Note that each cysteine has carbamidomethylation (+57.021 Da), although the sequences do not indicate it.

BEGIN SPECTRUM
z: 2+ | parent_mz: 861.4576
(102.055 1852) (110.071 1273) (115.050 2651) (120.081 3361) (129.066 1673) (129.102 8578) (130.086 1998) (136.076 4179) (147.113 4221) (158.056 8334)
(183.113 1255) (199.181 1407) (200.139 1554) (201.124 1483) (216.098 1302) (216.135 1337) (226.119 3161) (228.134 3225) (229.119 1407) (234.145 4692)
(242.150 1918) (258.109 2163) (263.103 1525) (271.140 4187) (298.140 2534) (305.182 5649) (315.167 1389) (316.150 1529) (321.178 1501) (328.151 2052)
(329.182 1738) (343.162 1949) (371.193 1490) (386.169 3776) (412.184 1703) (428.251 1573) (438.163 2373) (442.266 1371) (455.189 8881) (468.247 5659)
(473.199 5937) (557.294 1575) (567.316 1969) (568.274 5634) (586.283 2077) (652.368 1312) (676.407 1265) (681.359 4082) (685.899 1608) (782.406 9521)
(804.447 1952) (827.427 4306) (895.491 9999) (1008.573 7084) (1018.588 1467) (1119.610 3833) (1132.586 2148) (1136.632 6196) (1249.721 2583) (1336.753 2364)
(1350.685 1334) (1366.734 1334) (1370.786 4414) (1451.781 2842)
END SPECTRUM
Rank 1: [+42.0106]-N[+0.9840]LDSLQLLTNVYASK, 90%
Modified residues: acetylation on the N-terminus and deamidation on N1; Molecular formula: C76H124N18O27; Order not fixed by the main ion series: N1-L2
Ion assignments:
y1-H2O 129.102
y1-NH3 130.086
immonium Y 136.076
y1 147.113
int. SL-H2O 183.113
int. SL 201.124
int. TN 216.098
y2-H2O 216.135
int. LD 229.119
y2 234.145
int. LQ 242.150
int. LDS-H2O 298.140
y3 305.182
int. TNV 315.167
int. LDS 316.150
int. SLQ 329.182
int. LTNV 428.251
int. SLQL 442.266
y4 468.247
y5 567.316
y6 681.359
y7 782.406
b7 827.427
y8 895.491
y9 1008.573
y10-NH3 1119.610
y10 1136.632
y11 1249.721
y12 1336.753
y13 1451.781

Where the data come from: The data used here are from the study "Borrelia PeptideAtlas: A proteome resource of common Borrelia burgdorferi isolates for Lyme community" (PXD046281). Derived from Borreliella burgdorferi. Sample conditions: run type: fraction series; strain: B31-5A4; extract: total proteome, high pH reversed-phase fractionation; fraction: fraction 9.